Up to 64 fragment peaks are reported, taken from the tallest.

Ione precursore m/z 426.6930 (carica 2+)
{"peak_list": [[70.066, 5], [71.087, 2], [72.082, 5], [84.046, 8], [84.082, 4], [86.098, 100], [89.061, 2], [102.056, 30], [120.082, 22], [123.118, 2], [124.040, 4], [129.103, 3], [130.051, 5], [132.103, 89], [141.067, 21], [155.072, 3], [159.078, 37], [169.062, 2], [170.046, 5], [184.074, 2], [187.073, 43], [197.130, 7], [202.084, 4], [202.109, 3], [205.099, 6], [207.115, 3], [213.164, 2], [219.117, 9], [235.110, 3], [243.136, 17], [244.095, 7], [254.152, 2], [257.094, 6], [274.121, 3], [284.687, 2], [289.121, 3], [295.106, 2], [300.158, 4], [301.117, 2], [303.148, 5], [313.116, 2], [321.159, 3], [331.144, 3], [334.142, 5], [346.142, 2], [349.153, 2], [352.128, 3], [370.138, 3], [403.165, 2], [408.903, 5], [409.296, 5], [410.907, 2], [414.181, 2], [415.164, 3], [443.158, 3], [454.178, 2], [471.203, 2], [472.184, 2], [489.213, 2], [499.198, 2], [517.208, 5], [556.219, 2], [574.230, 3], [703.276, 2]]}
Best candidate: GEGGSFGEL
P(correct): 0.90
Modified residues: none
Molecular formula: C36H53N9O15
Mass error: +6.3 ppm
Share of listed intensity explained: 73%
Bond coverage: 4 of 8
From protein: cAMP-dependent protein kinase type I-alpha regulatory subunit (PRKAR1A, P10644)
Location: 195-203
Organism: Homo sapiens
Order not fixed by the main ion series: G1-E2, S5-E8
Identified fragments: 84.046 -> imm(E-H2O); 86.098 -> imm(L/I); 102.056 -> imm(E); 120.082 -> imm(F); 132.103 -> y1; 159.078 -> a2; 169.062 -> b2-H2O; 184.074 -> internal-GGS-H2O; 187.073 -> b2; 202.084 -> internal-GGS; 205.099 -> internal-FG; 207.115 -> internal-SF-CO; 235.110 -> internal-SF; 243.136 -> y2-H2O; 244.095 -> b3; 300.158 -> y3-H2O; 301.117 -> b4; 334.142 -> internal-FGE; 349.153 -> internal-GGSF; 370.138 -> b5-H2O; 517.208 -> b6-H2O; 574.230 -> b7-H2O; 703.276 -> b8-H2O

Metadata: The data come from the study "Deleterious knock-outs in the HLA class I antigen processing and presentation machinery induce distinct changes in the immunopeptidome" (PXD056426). The biological source of the sample is Homo sapiens. The sample: strain: HAP1; material: cultured cells; extract: HLA class I immunopeptides (W6/32 immunoprecipitation). These peptides were analyzed without prior protease digestion. Spectra from Q Exactive HF, fragmentation method HCD.